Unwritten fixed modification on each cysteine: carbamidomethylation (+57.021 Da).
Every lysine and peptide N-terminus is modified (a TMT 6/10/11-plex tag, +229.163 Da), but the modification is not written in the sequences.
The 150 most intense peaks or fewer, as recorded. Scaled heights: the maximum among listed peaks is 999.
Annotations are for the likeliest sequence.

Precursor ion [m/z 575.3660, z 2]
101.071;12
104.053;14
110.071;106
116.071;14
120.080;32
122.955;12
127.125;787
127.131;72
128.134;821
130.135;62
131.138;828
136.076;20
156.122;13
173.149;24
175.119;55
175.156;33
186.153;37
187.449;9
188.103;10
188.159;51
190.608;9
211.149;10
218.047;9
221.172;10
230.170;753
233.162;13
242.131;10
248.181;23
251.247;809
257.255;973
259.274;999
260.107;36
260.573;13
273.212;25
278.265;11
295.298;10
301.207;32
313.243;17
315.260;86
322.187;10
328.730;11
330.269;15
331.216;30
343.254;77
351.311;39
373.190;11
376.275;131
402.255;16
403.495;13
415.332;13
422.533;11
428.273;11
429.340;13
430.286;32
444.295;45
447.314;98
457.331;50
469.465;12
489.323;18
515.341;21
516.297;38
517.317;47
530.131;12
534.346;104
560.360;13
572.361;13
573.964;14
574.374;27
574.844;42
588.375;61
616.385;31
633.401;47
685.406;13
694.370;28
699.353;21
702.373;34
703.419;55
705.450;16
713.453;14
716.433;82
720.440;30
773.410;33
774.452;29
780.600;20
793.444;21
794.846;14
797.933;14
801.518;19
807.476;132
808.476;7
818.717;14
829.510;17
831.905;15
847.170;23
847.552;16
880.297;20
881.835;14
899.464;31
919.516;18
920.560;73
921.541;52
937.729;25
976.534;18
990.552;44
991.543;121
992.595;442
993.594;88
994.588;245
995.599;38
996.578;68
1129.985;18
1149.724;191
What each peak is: {"376.275": "y1 +K", "447.314": "y2 +A", "534.346": "y3 +S", "720.440": "y5 +SV", "807.476": "y6 +S", "343.254": "b1 +L", "430.286": "b2 +S", "517.317": "b3 +S", "616.385": "b4 +V", "703.419": "b5 +S", "774.452": "b6 +A", "685.406": "b5-H2O", "315.260": "a1", "489.323": "a3", "1149.724": "precursor", "230.170": "cleaved tag", "127.125": "tag reporter", "127.131": "tag reporter", "128.134": "tag reporter", "130.135": "tag reporter", "131.138": "tag reporter", "808.476": "y6 M+1"}
Putative peptide: LSSVSAK (0.90)
PTMs: only the fixed ones | Chemical formula: C45[13C]8H94N10[15N]2O15 | Theoretical neutral mass: 1148.7171 Da | Precursor error: +0.3 ppm | Intensity explained: 43% | Bond coverage: 6 of 6 | Protein match: Dystonin (MGAL_10B005240, A0A8B6H9N8) | Taxon: Mytilus galloprovincialis | Precursor neutral mass: 1148.717 Da

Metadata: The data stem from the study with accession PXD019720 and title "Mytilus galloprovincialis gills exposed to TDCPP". Sample origin: Mytilus galloprovincialis. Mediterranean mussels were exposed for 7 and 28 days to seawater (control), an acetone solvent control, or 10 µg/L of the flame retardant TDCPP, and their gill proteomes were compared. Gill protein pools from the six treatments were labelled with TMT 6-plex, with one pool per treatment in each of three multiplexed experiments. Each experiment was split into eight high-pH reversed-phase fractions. The sample: run type: fraction series; material: gills; mixed conditions: control, solvent control (acetone) and TDCPP 10 µg/L at 7 and 28 days; extract: high pH reversed-phase peptide fraction; fraction: fraction 7. Proteins were digested with trypsin. Note that the instrument was LTQ Orbitrap Elite.